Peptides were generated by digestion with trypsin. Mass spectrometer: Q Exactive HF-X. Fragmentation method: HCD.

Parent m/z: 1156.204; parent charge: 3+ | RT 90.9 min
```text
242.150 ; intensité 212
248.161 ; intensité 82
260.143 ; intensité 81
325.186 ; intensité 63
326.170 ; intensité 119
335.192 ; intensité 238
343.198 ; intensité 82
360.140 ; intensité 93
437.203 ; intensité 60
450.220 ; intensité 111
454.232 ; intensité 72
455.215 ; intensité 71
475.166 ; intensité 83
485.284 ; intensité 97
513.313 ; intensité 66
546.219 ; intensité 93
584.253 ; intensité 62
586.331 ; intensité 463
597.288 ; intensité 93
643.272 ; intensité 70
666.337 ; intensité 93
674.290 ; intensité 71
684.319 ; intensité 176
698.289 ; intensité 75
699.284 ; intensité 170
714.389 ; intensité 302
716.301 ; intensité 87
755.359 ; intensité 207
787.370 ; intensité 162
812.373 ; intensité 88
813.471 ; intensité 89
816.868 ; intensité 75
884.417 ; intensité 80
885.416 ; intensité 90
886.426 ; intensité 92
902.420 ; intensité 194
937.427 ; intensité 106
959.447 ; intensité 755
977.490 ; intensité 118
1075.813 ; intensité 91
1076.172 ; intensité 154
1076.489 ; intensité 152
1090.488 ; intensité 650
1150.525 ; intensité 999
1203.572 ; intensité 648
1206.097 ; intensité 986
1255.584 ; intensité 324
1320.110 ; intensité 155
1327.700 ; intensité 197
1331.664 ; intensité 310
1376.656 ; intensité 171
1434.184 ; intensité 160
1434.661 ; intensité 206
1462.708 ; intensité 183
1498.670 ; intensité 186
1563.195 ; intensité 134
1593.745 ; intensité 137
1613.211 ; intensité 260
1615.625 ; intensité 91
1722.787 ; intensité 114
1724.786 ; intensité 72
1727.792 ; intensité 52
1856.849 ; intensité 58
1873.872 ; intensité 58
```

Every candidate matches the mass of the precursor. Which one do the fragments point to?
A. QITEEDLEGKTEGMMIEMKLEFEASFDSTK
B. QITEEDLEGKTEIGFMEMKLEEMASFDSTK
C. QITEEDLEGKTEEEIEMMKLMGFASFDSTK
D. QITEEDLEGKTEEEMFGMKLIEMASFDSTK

QITEEDLEGKTEEEIEMMKLMGFASFDSTK, option C. The b and y ions that match come to 11 for A, 10 for B, 21 for C and 10 for D.

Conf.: 0.99
Fragment ions: precursor-NH3(3+) = 1150.525; y9 = 959.447; y10 = 1090.488; y11 = 1203.572; y12 = 1331.664; y28(2+) = 1613.211; y3 = 335.192; b2 = 242.150; y7 = 755.359; y8 = 902.420; y13 = 1462.708; y6 = 684.319; b6-NH3 = 699.284; y14 = 1593.745; b3-NH3 = 326.170; y15 = 1722.787; y4 = 450.220; b16(2+) = 937.427; y12(2+) = 666.337; y5 = 597.288; internal TEE = 360.140; y8-H2O+2i = 886.426; y8-H2O+i = 885.416; b7-NH3 = 812.373; b6 = 716.301; internal TEED = 475.166; y2 = 248.161; b3 = 343.198; internal MK = 260.143; y8-H2O = 884.417; b4-H2O = 454.232; b4-NH3 = 455.215; b3-H2O = 325.186; b5-NH3 = 584.253; b16-NH3 = 1856.849; b16 = 1873.872; b15-NH3 = 1727.792